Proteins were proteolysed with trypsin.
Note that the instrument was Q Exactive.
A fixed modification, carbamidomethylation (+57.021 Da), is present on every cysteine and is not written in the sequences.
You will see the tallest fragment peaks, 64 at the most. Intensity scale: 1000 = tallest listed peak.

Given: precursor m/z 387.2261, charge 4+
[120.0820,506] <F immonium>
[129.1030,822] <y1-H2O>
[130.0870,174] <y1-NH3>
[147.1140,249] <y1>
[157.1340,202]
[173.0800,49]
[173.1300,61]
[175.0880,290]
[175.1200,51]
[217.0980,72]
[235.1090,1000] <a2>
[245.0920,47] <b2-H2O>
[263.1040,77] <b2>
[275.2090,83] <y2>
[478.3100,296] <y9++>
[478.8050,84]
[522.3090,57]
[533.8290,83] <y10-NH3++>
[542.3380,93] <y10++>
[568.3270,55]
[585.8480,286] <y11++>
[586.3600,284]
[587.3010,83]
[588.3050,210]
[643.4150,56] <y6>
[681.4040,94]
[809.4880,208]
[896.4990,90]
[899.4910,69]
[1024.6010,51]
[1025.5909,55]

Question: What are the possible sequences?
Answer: DFLSQGVRPSALKK (firm)

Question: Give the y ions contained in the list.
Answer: y1, y2, y6, y9, y10 and y11.

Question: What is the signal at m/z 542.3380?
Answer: The peak at m/z 542.3380 belongs to y10++, i.e. the last 10 residues (QGVRPSALKK), charge 2+.

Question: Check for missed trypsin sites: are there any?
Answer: The missed-cleavage count is 1, with no cut after K13.

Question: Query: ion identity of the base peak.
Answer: m/z 235.1090 is labelled a2, which refers to the first 2 residues (DF), charge 1+, minus CO.